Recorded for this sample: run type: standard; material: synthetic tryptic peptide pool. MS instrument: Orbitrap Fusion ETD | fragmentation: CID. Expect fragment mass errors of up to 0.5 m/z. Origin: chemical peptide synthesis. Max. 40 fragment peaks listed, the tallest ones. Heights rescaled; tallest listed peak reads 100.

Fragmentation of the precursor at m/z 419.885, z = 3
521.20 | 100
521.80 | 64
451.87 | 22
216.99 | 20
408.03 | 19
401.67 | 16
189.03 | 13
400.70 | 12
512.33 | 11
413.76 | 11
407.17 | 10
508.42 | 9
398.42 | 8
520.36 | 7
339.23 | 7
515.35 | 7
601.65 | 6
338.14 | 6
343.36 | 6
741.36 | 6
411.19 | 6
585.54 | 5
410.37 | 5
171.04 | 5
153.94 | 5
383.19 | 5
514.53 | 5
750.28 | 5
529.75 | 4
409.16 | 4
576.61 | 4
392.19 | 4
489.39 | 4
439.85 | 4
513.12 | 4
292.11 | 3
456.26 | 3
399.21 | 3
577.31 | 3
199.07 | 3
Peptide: SEYKTEIIM[Oxidation]K, 0.99
Modifications: oxidation on M9; Calculated monoisotopic mass: 1256.6322 Da; Bonds covered: 5 of 9; Order not shown by the fragments: S1-E2, T5-E6, I8-K10
Peak assignments: y3 = 407.17, y4 = 520.36, y6 = 750.28, y7++ = 439.85, y8++ = 521.20, b2 = 216.99, b4 = 508.42, y8-H2O++ = 512.33, b2-H2O = 199.07, a2 = 189.03